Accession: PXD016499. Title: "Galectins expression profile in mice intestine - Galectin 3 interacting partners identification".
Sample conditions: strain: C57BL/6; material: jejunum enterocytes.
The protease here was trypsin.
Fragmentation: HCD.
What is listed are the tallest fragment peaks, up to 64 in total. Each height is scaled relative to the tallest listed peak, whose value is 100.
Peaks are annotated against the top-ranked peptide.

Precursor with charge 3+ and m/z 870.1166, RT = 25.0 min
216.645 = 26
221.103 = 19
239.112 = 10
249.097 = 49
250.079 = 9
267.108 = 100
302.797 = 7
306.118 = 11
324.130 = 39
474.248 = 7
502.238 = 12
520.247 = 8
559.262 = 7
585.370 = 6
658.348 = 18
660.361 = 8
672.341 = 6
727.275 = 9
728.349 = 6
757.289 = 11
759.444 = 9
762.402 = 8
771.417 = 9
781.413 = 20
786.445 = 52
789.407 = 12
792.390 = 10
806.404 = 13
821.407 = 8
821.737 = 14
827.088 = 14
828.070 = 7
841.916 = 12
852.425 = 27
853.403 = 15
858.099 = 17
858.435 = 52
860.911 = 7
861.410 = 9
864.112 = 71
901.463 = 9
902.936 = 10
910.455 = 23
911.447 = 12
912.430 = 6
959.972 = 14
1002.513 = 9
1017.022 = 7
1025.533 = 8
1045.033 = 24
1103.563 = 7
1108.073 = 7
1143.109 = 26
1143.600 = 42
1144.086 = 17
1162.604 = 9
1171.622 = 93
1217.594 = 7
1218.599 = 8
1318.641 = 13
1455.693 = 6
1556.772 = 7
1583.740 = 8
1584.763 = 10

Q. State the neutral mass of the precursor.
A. Neutral mass = 3 × (m/z − 1.00728) = 2607.328 Da.

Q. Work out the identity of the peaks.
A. y5 at 658.348, y6 +K at 786.445, y7 +D at 901.463, y8 +T at 1002.513, y9 +T at 1103.563, y10 +N at 1217.594, y11 +T at 1318.641, y12 +H at 1455.693, y12++ at 728.349, y14 +GA at 1583.740, y14++ at 792.390, y15++ +V at 841.916, y16++ +H at 910.455, y17++ +V at 959.972, y19++ +GL at 1045.033, y21++ +PV at 1143.109, y21+++ at 762.402, y22++ +G at 1171.622, y23+++ +H at 827.088, b2 +EH at 267.108, b3 +G at 324.130, b5 +PV at 520.247, b8 +GLV at 789.407, b10 +HV at 1025.533, y22-H2O++ at 1162.604, b2-H2O at 249.097, b3-H2O at 306.118, b5-H2O at 502.238, b6-H2O at 559.262, b7-H2O at 672.341, b8-H2O at 771.417, b18-H2O++ at 902.936, a2 at 239.112, p-H2O+++ at 864.112, y10 isotope at 1218.599

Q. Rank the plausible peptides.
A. EHGPVGLVHVGAHTNTTDKPREEK (99%)